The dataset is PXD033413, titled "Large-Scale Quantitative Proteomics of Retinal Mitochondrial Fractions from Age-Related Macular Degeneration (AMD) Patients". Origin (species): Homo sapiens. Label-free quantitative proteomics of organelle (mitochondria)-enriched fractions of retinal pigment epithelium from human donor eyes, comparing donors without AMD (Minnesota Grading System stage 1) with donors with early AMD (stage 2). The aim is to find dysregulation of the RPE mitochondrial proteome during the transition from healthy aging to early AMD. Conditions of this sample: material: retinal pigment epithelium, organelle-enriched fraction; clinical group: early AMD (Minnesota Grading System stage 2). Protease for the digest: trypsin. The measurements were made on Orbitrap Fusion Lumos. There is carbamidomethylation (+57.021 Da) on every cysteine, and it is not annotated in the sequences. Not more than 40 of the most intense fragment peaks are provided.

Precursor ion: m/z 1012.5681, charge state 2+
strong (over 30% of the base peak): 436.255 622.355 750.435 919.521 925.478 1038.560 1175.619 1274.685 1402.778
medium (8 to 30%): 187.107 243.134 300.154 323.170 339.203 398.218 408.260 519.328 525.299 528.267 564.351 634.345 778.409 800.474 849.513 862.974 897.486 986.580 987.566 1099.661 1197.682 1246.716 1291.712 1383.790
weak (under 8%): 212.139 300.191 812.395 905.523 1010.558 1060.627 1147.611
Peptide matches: {"IEGLDIHFIHVKPPQLPA": "99%"}
Mods: none
Chemical formula: C96H150N24O24
Calculated monoisotopic mass: 2023.1255 Da
Error: -1.9 ppm
Matched intensity: 78%
Bond coverage: 13 of 17
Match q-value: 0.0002
Protein match: Epoxide hydrolase 1 (EPHX1, P07099)
Taxon: Homo sapiens
Neutral mass: 2023.122 Da
Cleavage: one end was not made by the enzyme
Annotation: y2 (187.107); b2 (243.134); b3 (300.154); y3 (300.191); internal PPQ (323.170); internal PQL (339.203); internal IHF (398.218); internal PPQL (436.255); y5 (525.299); b5 (528.267); y6 (622.355); b7 (778.409); y8 (849.513); b15^2+ (862.974); a8 (897.486); b16^2+ (919.521); b8 (925.478); y9 (986.580); b9 (1038.560); y10 (1099.661); b10 (1175.619); y11 (1246.716); b11 (1274.685); y12 (1383.790); b12 (1402.778)